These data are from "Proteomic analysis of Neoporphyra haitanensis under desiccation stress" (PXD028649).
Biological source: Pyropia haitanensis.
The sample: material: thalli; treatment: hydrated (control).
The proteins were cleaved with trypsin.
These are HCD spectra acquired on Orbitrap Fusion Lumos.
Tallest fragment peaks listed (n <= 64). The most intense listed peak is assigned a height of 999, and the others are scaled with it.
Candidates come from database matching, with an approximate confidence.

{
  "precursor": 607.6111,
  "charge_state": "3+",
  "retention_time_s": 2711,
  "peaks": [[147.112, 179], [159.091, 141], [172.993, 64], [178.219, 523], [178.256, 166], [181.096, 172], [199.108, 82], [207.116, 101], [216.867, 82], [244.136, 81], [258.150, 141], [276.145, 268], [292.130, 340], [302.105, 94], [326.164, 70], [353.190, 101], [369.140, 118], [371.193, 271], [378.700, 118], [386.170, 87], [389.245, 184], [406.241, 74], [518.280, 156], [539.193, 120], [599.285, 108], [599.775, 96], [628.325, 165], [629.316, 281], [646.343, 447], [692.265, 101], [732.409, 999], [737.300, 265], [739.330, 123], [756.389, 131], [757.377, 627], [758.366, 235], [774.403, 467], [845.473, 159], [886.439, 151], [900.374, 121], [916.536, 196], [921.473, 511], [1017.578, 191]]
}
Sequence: YQWDSGYFQQEIEK
Est. probability: 99%
Modifications: none; Theoretical neutral mass: 1819.8053 Da; Mass error: +3.4 ppm; Matched intensity: 50%; Backbone bonds with an ion: 8 of 13; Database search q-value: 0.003; Protein: Photosystem II CP47 reaction center protein (psbB, Q1XDG4); Location: 273-286; Observed mass: 1819.811 Da; Order not fixed by the main ion series: Y1-Q2, W3-G6, I12-E13
Assignments:
- 147.112: y(1)
- 159.091: Imm-W
- 258.150: y(2)-H2O
- 292.130: b(2)
- 371.193: int QEI
- 378.700: y(6)-H2O^2
- 386.170: int QQE
- 389.245: y(3)
- 518.280: y(4)
- 628.325: y(5)-H2O
- 629.316: y(5)-NH3
- 646.343: y(5)
- 737.300: b(6)
- 756.389: y(6)-H2O
- 757.377: y(6)-NH3
- 774.403: y(6)
- 921.473: y(7)